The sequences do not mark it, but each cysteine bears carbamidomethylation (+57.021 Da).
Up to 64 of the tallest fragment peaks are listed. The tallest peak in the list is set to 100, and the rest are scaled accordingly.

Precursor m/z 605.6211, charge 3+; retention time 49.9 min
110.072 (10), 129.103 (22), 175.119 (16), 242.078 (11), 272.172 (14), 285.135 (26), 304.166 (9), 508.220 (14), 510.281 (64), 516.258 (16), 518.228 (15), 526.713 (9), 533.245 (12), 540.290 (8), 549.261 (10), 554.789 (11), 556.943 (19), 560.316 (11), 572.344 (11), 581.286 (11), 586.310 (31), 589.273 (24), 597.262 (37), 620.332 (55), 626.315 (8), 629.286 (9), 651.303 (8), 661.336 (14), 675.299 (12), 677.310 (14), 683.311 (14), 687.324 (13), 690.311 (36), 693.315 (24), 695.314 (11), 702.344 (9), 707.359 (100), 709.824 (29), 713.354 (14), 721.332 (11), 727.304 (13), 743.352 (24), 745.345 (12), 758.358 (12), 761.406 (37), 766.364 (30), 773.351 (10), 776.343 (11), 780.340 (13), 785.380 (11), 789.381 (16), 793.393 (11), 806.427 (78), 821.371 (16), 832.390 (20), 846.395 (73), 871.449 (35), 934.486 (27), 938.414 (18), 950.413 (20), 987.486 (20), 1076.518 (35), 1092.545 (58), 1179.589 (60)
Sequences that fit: {"DSGFSAASGTQVSPNHPR": "99%"}
PTMs: none | Monoisotopic mass: 1813.8343 Da | Explained intensity: 27% | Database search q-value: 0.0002 | Precursor neutral mass: 1813.841 Da | Order not fixed by the main ion series: D1-S5, S8-T10, P14-H16
Labelled peaks:
175.119	y1
272.172	y2
620.332	y5
707.359	y6
806.427	y7
934.486	y8
1179.589	y11
661.336	y13^2+
581.286	y11-18^2+
242.078	b3-18
110.072	immonium H

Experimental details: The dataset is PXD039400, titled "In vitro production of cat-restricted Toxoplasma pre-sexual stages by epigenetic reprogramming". The study covers Homo sapiens and Toxoplasma gondii RH. Conditions of this sample: strain: RH AP2XII-1 mAID / AP2XI-2 mAID; material: infected human foreskin fibroblast cells; genotype: AP2XII-1 and AP2XI-2 conditional double knockdown (auxin-inducible degron); treatment: indole-3-acetic acid (AP2 depletion); time: 48 h; medium: DMEM with 10% fetal bovine serum. The protein sample was treated with trypsin for digestion. Instrument: Q Exactive HF.